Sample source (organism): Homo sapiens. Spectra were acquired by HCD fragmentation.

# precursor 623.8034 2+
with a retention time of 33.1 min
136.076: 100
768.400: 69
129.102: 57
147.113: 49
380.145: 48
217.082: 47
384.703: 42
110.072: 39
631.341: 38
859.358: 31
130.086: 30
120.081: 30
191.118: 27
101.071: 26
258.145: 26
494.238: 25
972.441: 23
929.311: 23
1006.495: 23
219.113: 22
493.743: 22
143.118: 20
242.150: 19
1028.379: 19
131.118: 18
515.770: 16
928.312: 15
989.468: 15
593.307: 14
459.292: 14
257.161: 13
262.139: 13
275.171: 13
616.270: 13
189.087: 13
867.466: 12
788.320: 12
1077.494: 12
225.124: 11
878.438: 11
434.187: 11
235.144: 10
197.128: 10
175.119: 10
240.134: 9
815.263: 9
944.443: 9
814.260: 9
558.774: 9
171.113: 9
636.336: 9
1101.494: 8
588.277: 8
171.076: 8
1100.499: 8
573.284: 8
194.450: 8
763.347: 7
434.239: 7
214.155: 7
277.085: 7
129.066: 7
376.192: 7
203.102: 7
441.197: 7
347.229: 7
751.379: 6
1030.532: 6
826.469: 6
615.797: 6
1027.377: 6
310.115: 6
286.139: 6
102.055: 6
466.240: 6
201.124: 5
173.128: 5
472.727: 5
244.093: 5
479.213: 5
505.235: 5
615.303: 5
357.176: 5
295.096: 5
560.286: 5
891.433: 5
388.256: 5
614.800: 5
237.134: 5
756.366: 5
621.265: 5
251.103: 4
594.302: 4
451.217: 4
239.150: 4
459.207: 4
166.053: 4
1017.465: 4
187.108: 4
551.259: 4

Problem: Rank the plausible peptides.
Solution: TDYVHGDALQK, probability 99%

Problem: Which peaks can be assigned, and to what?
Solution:
147.113 → y1
275.171 → y2
388.256 → y3
459.292 → y4
631.341 → y6
768.400 → y7
384.703 → y7++
867.466 → y8
434.239 → y8++
1030.532 → y9
515.770 → y9++
573.284 → y10++
217.082 → b2
380.145 → b3
479.213 → b4
616.270 → b5
788.320 → b7
859.358 → b8
972.441 → b9
1100.499 → b10
129.102 → y1-H2O
130.086 → y1-NH3
257.161 → y2-H2O
258.145 → y2-NH3
751.379 → y7-NH3
376.192 → y7-NH3++
189.087 → a2
451.217 → a4
588.277 → a5
944.443 → a9
614.800 → parent-H2O++
214.155 → int(LQ-CO)
237.134 → int(VH)
242.150 → int(LQ)
244.093 → int(GDA)
310.115 → int(HGD)
357.176 → int(GDAL)
101.071 → immonium Q
110.072 → immonium H
136.076 → immonium Y
615.303 → parent-H2O++ 13C
1101.494 → b10 13C

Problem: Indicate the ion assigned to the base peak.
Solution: m/z 136.076 is assigned as immonium Y, that is, the immonium ion of tyrosine.

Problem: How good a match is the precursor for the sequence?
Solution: Error -5.4 ppm vs. calculated m/z 623.8068.

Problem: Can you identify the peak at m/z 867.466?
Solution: m/z 867.466: y8, the last 8 residues (VHGDALQK), charge 1+.